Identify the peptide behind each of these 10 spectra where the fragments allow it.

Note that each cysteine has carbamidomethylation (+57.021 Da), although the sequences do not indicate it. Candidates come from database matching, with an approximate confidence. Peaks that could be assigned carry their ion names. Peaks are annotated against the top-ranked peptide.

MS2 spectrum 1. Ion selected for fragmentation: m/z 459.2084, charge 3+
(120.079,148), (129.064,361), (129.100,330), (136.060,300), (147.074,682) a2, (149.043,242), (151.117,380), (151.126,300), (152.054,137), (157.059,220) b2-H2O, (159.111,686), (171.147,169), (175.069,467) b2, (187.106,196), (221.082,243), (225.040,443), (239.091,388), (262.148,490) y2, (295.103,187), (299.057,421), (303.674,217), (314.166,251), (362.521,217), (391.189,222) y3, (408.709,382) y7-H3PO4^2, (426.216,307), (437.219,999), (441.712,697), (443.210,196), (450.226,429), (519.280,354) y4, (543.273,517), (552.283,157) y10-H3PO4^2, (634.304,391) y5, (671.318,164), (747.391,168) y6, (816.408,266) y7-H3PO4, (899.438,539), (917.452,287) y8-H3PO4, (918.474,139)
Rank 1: SSSVTS(ph)IDKESR
Reliability: 0.98
Elemental formula: C51H91N16O26P
Precursor error: +0.4 ppm
Bond coverage: 6 of 11
Neutral mass: 1374.603 Da
Residues whose order the peaks leave open: S3-S6, S11-R12

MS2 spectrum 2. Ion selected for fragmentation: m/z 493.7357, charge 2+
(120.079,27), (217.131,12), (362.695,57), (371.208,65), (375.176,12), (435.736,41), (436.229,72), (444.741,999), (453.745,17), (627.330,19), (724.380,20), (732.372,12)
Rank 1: unassigned
Neutral mass: 985.457 Da

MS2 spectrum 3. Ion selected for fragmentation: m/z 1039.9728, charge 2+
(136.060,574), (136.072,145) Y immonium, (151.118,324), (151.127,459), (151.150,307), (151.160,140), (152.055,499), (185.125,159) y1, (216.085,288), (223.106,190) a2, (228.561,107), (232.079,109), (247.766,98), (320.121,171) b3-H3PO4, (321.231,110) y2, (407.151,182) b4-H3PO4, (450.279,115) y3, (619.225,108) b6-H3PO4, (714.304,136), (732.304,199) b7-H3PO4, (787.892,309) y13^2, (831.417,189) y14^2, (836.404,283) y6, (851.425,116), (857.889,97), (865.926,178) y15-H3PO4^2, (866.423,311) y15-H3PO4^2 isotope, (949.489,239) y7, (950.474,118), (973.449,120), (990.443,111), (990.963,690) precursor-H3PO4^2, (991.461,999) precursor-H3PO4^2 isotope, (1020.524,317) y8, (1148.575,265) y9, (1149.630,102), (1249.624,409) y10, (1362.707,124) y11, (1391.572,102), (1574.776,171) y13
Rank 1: SYS(ph)SPDITQAIQEEEK(+8)R(+10)
Reliability: 0.60
Next best: SYSS(ph)PDITQAIQEEEK(+8)R(+10) (0.25); S(ph)YSSPDITQAIQEEEK(+8)R(+10) (0.15)
Neutral mass: 2077.931 Da

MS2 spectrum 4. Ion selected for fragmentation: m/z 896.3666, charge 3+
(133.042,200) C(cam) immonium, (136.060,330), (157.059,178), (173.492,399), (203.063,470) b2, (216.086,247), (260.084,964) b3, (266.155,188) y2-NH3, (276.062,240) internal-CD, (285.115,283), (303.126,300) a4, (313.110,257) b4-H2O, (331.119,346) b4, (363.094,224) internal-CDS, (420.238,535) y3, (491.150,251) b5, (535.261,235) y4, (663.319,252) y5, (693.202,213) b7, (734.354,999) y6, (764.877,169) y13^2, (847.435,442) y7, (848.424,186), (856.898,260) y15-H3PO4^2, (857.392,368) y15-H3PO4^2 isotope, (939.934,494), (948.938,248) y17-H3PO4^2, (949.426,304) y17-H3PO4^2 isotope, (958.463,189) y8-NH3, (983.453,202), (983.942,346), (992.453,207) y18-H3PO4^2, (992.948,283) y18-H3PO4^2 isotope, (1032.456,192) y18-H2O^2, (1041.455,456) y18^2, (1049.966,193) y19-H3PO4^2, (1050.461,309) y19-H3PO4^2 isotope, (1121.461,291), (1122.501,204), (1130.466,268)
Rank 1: SDGACDSPSS(ph)DK(+8)ENSSQIAQDHQK(+8)
Reliability: 0.55
Next best: SDGACDSPS(ph)SDK(+8)ENSSQIAQDHQK(+8) (0.15); SDGACDSPSSDK(+8)ENSS(ph)QIAQDHQK(+8) (0.15); SDGACDSPSSDK(+8)ENS(ph)SQIAQDHQK(+8) (0.15)
Neutral mass: 2686.078 Da

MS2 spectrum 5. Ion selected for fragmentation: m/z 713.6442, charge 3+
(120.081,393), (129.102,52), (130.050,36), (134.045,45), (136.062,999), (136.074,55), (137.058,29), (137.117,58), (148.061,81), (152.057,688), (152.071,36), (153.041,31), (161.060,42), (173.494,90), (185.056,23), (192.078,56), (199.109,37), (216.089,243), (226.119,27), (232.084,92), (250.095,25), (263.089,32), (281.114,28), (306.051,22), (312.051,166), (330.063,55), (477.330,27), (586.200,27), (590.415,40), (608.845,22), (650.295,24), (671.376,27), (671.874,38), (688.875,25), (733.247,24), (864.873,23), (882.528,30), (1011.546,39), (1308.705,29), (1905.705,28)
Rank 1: no confident match
Neutral mass: 2137.911 Da

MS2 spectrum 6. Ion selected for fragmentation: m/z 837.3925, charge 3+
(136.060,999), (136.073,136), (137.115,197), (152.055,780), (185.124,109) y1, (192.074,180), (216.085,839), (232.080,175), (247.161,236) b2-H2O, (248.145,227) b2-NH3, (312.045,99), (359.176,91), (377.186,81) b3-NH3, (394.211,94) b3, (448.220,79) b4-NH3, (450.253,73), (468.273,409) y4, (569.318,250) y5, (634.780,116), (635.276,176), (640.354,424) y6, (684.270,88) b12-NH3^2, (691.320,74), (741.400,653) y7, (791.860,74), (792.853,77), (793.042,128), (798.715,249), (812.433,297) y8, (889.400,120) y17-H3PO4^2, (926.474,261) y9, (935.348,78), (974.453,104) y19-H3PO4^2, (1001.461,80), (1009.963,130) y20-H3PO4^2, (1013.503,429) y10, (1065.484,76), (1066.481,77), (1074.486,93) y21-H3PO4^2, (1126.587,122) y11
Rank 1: QK(+8)EAGLSQS(ph)HDDLSNATATPSVR(+10)
Reliability: 0.55
Next best: QK(+8)EAGLS(ph)QSHDDLSNATATPSVR(+10) (0.40)
Neutral mass: 2509.156 Da

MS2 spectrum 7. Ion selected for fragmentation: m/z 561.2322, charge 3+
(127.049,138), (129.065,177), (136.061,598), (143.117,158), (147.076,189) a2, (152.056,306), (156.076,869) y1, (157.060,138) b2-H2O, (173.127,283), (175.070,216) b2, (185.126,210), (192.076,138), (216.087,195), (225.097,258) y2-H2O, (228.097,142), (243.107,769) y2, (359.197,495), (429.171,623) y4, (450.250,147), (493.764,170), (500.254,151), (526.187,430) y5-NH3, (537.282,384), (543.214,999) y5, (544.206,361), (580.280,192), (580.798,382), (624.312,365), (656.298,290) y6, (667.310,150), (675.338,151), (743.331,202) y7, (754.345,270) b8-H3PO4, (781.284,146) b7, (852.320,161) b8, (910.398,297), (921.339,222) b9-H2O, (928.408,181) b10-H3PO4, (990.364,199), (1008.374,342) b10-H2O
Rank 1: SSS(ph)PRGEASSLNGESH
Reliability: 0.80
Next best: SS(ph)SPRGEASSLNGESH (0.10); S(ph)SSPRGEASSLNGESH (0.05)
Neutral mass: 1680.675 Da

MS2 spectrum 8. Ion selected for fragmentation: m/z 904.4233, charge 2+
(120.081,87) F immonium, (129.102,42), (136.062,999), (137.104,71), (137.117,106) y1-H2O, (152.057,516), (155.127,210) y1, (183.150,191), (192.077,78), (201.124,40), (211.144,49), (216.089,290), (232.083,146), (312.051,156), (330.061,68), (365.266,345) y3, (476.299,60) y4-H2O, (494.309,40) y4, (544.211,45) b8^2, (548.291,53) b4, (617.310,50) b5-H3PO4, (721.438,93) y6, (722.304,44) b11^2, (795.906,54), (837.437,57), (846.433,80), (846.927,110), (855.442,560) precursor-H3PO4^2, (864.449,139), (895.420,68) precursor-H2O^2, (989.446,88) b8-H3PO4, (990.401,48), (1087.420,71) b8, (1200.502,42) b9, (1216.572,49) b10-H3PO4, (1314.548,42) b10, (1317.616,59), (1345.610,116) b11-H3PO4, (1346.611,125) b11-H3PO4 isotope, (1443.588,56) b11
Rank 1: FSFR(+10)S(ph)QEDLNEPIK(+8)
Reliability: 0.90
Next best: FS(ph)FR(+10)SQEDLNEPIK(+8) (0.05)
Elemental formula: C64[13C]12H117N14[15N]6O28P
Precursor error: +0.7 ppm
Bond coverage: 6 of 13
Neutral mass: 1806.832 Da
Residues whose order the peaks leave open: F1-R4, S5-D8, P12-I13

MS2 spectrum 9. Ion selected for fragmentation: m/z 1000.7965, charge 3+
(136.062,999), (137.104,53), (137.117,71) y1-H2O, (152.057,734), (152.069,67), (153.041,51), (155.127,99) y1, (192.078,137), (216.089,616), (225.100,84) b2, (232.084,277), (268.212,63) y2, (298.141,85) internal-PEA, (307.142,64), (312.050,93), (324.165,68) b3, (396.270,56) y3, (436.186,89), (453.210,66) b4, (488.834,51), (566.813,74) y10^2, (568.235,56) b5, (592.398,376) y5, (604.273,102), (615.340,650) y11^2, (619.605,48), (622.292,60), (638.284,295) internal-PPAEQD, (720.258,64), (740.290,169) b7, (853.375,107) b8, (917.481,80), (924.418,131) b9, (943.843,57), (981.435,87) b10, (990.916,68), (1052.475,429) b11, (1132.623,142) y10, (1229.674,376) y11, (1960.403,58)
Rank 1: SHVEDGDIAGAPASS(ph)PEAPPAEQDPVQLK(+8)
Reliability: 0.80
Next best: SHVEDGDIAGAPAS(ph)SPEAPPAEQDPVQLK(+8) (0.20)
Neutral mass: 2999.368 Da

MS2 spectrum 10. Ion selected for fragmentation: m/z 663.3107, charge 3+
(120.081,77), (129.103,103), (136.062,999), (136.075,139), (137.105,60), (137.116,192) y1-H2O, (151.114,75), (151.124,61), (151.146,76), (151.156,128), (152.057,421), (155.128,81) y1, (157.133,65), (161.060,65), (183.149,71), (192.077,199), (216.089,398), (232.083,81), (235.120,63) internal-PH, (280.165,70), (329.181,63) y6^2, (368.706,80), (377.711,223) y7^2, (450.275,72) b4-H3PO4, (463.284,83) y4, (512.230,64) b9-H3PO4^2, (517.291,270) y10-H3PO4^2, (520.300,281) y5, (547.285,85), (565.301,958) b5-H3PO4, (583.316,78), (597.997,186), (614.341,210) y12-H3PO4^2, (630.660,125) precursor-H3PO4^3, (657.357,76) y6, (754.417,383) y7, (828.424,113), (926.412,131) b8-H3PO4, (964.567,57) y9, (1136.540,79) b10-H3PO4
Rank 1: R(+10)TLS(ph)DPPS(ph)PLPHGPPNK(+8)
Reliability: 0.85
Next best: R(+10)T(ph)LSDPPS(ph)PLPHGPPNK(+8) (0.15)
Elemental formula: C68[13C]12H130N18[15N]6O30P2
Precursor error: +0.9 ppm
Bond coverage: 6 of 16
Neutral mass: 1986.910 Da
Residues whose order the peaks leave open: R1-S8, P9-L10, P14-N16

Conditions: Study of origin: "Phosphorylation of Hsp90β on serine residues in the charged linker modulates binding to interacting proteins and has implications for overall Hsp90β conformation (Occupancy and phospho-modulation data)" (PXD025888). Biological source: Homo sapiens. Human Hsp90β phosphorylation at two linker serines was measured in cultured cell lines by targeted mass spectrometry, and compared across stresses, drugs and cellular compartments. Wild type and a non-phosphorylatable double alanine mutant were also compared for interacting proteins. Spectra were acquired on Orbitrap Fusion.